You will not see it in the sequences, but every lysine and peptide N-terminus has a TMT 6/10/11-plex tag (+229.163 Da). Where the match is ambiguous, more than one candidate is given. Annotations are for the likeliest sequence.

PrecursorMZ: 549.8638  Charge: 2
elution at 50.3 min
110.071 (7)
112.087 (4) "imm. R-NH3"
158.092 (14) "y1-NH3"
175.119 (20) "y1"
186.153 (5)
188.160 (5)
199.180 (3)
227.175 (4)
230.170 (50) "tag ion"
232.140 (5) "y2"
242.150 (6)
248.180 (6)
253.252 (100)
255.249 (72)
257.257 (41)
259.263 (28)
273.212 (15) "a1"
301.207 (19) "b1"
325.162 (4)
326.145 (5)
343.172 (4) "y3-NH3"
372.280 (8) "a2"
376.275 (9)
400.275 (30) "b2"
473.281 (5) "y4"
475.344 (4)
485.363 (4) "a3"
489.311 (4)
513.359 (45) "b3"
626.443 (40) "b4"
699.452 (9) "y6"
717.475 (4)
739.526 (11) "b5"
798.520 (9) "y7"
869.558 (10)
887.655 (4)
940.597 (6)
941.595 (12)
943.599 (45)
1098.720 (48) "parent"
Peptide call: AVILLQGR, almost certain
Precursor error: +0.6 ppm
Share of listed intensity explained: 47%
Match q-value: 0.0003
Neutral mass: 1097.713 Da
Stretches of unproven order: none

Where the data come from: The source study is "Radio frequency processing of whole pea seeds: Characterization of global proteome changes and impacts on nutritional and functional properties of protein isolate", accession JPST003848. The origin of the sample is Lathyrus oleraceus subsp. oleraceus. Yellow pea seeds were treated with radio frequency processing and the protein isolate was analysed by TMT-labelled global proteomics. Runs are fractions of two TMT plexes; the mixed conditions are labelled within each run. The sample: material: seed protein isolate. Digestion protease: trypsin. What were the spectra measured on? Q Exactive.